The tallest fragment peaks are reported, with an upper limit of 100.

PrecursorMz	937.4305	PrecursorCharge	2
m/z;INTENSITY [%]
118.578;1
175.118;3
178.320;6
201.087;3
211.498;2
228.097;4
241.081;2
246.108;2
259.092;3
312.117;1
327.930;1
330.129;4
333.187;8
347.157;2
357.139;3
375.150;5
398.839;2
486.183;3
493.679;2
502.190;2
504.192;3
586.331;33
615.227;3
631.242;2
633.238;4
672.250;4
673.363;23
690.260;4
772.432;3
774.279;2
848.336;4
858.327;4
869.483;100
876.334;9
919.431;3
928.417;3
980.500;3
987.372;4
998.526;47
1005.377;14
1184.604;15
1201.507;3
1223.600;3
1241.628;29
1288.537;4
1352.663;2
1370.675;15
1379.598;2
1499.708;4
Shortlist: {"SSAEEEGWEPVSPGVSAR": "almost certain"}
Modified residues: none
Monoisotopic mass: 1872.8490 Da
Precursor error: -1.4 ppm
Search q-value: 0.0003
Species: Rhodotorula toruloides
Precursor neutral mass: 1872.846 Da
Order not fixed by the main ion series: S1-A3, P13-V15, S16-A17
What each peak is: 175.118: y1 +R; 333.187: y3 +SA; 586.331: y6 +PGV; 673.363: y7 +S; 772.432: y8 +V; 869.483: y9 +P; 998.526: y10 +E; 1184.604: y11 +W; 1241.628: y12 +G; 1370.675: y13 +E; 1499.708: y14 +E; 246.108: b3 +SSA; 375.150: b4 +E; 504.192: b5 +E; 633.238: b6 +E; 690.260: b7 +G; 876.334: b8 +W; 1005.377: b9 +E; 1201.507: b11 +PV; 1288.537: b12 +S; 1352.663: y13-H2O; 228.097: b3-H2O; 357.139: b4-H2O; 486.183: b5-H2O; 615.227: b6-H2O; 672.250: b7-H2O; 858.327: b8-H2O; 987.372: b9-H2O; 347.157: a4; 848.336: a8; 928.417: parent-H2O^2+; 201.087: internal AE; 241.081: internal EE-H2O; 259.092: internal EE; 312.117: internal AEE-H2O; 330.129: internal AEE; 502.190: internal EEGW

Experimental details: Organisms in this study: Yarrowia lipolytica and Rhodotorula toruloides. Sample details: strain: IFO0880; material: cells; method: label-free data-dependent acquisition, Orbitrap Fusion Lumos. Enzyme: trypsin. Ion dissociation was performed by HCD.